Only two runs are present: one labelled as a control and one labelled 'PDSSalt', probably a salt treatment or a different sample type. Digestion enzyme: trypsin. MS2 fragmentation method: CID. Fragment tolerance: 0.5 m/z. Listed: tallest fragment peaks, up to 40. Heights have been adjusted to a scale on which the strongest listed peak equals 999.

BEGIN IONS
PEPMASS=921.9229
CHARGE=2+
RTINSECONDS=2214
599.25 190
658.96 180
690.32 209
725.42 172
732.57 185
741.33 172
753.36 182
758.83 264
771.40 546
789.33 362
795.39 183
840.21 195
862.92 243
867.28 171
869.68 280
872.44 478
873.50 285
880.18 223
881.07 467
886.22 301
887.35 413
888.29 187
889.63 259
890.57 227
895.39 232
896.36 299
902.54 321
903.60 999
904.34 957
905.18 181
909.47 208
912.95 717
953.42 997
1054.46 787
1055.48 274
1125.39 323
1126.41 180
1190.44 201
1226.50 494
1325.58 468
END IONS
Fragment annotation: 896.36 (y7), 953.42 (y8), 1054.46 (y9), 1125.39 (y10), 1226.50 (y11), 1325.58 (y12), 789.33 (b8), 1190.44 (b12), 599.25 (b6-H2O), 771.40 (b8-H2O), 872.44 (b9-H2O), 690.32 (a7), 912.95 (parent-H2O(2+)), 873.50 (b9-H2O 13C), 1055.48 (y9 13C), 1126.41 (y10 13C)
Candidate: STETVVTATGNEGEYER - 90%
Formula: C75H119N21O33 | Residues whose order the peaks leave open: S1-V5, N11-E12, G13-R17